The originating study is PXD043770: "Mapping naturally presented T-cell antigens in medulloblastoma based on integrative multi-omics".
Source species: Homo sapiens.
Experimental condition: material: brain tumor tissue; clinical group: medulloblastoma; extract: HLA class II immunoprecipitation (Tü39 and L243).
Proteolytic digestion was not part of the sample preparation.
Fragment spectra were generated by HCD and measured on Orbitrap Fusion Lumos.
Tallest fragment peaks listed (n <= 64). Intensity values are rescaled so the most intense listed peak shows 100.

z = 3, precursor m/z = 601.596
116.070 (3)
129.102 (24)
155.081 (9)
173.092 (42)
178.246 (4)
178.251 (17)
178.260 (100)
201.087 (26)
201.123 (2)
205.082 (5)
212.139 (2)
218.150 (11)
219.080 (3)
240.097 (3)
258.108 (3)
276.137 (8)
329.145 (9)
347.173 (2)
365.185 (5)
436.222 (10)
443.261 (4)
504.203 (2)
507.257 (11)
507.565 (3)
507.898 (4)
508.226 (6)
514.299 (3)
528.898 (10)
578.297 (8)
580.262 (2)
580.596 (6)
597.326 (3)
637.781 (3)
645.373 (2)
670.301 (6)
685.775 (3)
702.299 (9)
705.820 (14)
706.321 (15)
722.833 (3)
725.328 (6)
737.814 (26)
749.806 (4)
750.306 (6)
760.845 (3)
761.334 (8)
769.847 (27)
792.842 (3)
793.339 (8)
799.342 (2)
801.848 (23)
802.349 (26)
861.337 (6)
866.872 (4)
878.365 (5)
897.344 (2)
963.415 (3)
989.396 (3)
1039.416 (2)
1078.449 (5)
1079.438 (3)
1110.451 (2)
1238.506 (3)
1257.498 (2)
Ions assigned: 218.150 -> y_2 +KA | 365.185 -> y_3 +M(+15.99) | 436.222 -> y_4 +A | 725.328 -> y_7 +MAS | 637.781 -> y_11^2+ | 702.299 -> y_12^2+ +E | 737.814 -> y_13^2+ +A | 801.848 -> y_14^2+ +Q | 201.087 -> b_2 +AE | 329.145 -> b_3 +Q | 963.415 -> b_8 | 1078.449 -> b_9 +D | 201.123 -> y_2-17 | 347.173 -> y_3-18 | 670.301 -> y_12-64^2+ | 705.820 -> y_13-64^2+ | 769.847 -> y_14-64^2+ | 792.842 -> y_14-18^2+ | 793.339 -> y_14-17^2+ | 173.092 -> a_2 | 580.262 -> precursor-64^3+ | 706.321 -> y_13-64^2+ isotope | 802.349 -> y_14^2+ isotope
ID: AEQAERYDDMASAM(+15.99)KA (55%); alternatively AEQAERYDDM(+15.99)ASAMKA (40%)
The doubt is over which residue is modified.
Measured neutral mass: 1801.766 Da